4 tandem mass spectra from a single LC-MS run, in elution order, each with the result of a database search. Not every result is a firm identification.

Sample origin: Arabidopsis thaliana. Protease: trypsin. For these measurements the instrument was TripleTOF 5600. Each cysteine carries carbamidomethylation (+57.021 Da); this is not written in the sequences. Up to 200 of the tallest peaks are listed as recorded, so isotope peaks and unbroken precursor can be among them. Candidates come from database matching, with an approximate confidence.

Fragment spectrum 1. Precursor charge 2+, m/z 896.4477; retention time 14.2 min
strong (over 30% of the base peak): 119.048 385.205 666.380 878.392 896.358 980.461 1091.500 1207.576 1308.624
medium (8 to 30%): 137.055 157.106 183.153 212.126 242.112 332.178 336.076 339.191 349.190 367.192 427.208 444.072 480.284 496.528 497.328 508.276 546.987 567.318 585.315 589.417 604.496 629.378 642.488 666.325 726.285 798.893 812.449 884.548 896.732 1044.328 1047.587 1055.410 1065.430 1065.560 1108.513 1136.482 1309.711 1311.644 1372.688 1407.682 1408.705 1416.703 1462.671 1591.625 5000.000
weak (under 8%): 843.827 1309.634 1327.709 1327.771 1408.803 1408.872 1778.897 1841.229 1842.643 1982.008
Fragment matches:
629.378	y5
980.461	y8
1108.513	y9
1207.576	y10
1308.624	y11
1407.682	y12
385.205	b4
585.315	b6
812.449	b8
1416.703	b13
1091.500	y9-NH3
1309.711	y12-H3PO4
1408.803	y13-H3PO4
367.192	b4-H2O
567.318	b6-H2O
666.380	b7-H2O
1065.560	b11-H3PO4
1309.634	y11 iso1
Best candidate: SPTVVTVQPSS(ph)PRFPI, leaning, 70%; SPTVVTVQPS(ph)SPRFPI, doubtful, 20%

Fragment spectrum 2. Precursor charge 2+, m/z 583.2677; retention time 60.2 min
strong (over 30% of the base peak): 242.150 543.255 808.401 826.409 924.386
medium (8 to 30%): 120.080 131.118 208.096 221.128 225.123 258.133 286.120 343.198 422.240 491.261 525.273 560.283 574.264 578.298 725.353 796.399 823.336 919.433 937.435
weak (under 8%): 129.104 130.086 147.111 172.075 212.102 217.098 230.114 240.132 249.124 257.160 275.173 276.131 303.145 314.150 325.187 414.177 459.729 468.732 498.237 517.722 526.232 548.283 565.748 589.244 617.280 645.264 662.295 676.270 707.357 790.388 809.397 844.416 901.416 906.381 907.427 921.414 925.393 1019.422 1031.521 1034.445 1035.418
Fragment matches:
147.111	y1
275.173	y2
422.240	y3
589.244	y4
676.270	y5
823.336	y6
924.386	y7
242.150	b2
343.198	b3
1019.422	b8
129.104	y1-H2O
130.086	y1-NH3
257.160	y2-H2O
491.261	y4-H3PO4
286.120	y4-H2O 2+
578.298	y5-H3PO4
826.409	y7-H3PO4
906.381	y7-H2O
1034.445	y8-H2O
1035.418	y8-NH3
517.722	y8-H2O 2+
225.123	b2-NH3
325.187	b3-H2O
574.264	prec-H2O 2+
212.102	int. QT-H2O
221.128	int. TF-CO
230.114	int. QT
249.124	int. TF
120.080	immonium F
925.393	y7 iso1
Best candidate: LQTFSS(ph)FQK, fairly confident, 95%

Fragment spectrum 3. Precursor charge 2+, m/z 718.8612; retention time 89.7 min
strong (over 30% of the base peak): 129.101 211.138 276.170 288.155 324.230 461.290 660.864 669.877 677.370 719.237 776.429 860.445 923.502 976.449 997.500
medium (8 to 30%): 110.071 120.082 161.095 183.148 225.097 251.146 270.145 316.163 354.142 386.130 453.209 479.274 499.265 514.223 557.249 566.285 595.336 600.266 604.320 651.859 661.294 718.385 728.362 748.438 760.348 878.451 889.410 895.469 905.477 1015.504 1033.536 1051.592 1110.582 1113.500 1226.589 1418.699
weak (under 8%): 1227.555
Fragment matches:
386.130	y3
514.223	y4
661.294	y5
889.410	y7
976.449	y8
1113.500	y9
557.249	y9 2+
1226.589	y10
324.230	b3
461.290	b4
677.370	b6
776.429	b7
923.502	b8
1051.592	b9
288.155	y3-H3PO4
878.451	y8-H3PO4
1015.504	y9-H3PO4
905.477	b8-H2O
604.320	b11-H3PO4 2+
183.148	a2
748.438	a7
669.877	prec-H3PO4 2+
225.097	int. HS
276.170	int. FK
354.142	int. HSE
453.209	int. HSEV
110.071	immonium H
120.082	immonium F
Best candidate: PLIHSEVFKSS(ph)I, tentative, 55%; PLIHSEVFKS(ph)SI, tentative, 45%

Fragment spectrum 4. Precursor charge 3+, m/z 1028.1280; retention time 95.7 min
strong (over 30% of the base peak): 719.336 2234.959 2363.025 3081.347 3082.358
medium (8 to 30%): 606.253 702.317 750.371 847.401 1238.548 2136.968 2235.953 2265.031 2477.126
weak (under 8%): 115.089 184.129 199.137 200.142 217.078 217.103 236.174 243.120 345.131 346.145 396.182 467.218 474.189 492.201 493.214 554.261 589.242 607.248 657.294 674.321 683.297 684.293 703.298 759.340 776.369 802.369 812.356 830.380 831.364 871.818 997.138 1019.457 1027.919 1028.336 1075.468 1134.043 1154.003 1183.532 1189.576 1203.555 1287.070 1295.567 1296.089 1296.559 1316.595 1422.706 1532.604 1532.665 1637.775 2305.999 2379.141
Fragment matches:
554.261	y4
750.371	y6
1532.665	y13
831.364	y14 2+
2234.959	y19
2305.999	y20
2363.025	y21
1238.548	y22 2+
1295.567	y23 2+
492.201	b4
606.253	b5
719.336	b6
776.369	b7
847.401	b8
2136.968	y19-H3PO4
2265.031	y21-H3PO4
1189.576	y22-H3PO4 2+
1287.070	y23-NH3 2+
346.145	b3-H2O
702.317	b6-NH3
759.340	b7-NH3
830.380	b8-NH3
3081.347	prec
703.298	int. PPSYEE
2235.953	y19 iso1
3082.358	prec iso1
Best candidate: FSEQNIGAPPSYEEAVSDSRS(ph)PVYSER at M+1, leaning, 65%; FSEQNIGAPPSYEEAVS(ph)DSRSPVYSER at M+1, doubtful, 15%; FSEQNIGAPPSYEEAVSDS(ph)RSPVYSER at M+1, doubtful, 10%